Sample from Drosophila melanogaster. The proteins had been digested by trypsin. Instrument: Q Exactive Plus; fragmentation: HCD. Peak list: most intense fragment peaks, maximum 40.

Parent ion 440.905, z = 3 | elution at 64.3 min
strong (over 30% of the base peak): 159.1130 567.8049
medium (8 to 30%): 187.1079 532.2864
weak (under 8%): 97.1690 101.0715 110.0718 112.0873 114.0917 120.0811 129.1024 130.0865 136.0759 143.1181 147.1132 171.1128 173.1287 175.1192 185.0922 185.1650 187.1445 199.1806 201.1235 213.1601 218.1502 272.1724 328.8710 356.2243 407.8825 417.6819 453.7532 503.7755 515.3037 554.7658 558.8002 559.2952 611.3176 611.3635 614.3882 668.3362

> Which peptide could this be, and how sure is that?
SVAGTNYISRPR
Estimated confidence: 99%
Other candidates: none found

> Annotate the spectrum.
y1 at 175.1192, y2 at 272.1724, y4 at 515.3037, y8++ at 503.7755, y9++ at 532.2864, y10++ at 567.8049, b2 at 187.1079, y5-NH3 at 611.3635, y10-H2O++ at 558.8002, y10-NH3++ at 559.2952, a2 at 159.1130, int(VA-CO) at 143.1181, int(VA) at 171.1128, int(IS-CO) at 173.1287, int(IS) at 201.1235, immonium R-NH3 at 112.0873, immonium Y at 136.0759

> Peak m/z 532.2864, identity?
The identity of the m/z 532.2864 peak is y9++: the last 9 residues (GTNYISRPR), charge 2+.

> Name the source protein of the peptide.
Ciz1 zinc finger protein, isoform A (Ciz1, Q9VT61), residues 191 to 202.

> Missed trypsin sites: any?
No site was missed.

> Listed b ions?
b2.